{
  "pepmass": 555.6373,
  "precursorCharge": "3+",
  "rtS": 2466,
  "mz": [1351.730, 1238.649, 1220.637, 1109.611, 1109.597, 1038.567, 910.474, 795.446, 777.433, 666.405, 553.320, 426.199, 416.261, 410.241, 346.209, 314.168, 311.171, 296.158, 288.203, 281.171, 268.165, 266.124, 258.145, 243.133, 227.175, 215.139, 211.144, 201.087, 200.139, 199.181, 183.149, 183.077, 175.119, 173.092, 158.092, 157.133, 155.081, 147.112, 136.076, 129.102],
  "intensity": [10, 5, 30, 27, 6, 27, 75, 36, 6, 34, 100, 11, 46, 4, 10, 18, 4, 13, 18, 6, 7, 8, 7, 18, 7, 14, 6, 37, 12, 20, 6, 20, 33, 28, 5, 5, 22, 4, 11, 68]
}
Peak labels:
mz,ion
175.119,y1
288.203,y2
416.261,y3
553.320,y4
666.405,y5
795.446,y6
910.474,y7
1038.567,y8
1109.611,y9
1238.649,y10
1351.730,y11
201.087,b2
314.168,b3
158.092,y1-NH3
777.433,y6-H2O
1220.637,y10-H2O
183.077,b2-H2O
296.158,b3-H2O
173.092,a2
199.181,internal LL-CO
200.139,internal AK
215.139,internal LE-CO
227.175,internal LL
243.133,internal LE
266.124,internal HQ
Putative peptide: EALLEAKDEIHQLR (confidence 99%)
PTMs: none
Molecular formula: C72H121N21O24
Monoisotopic mass: 1663.8893 Da
Precursor mass error: +0.4 ppm
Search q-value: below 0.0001
From protein: Ribonuclease Y (rny, A0A0B6ALF6)
Residues: 56-69
Species: Priestia megaterium
Measured neutral mass: 1663.890 Da
Order not shown by the fragments: E1-A2

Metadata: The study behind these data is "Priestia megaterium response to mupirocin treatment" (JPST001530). Material from Priestia megaterium NBRC 15308 = ATCC 14581 was analysed. Cleavage enzyme: trypsin. Measured on Q Exactive.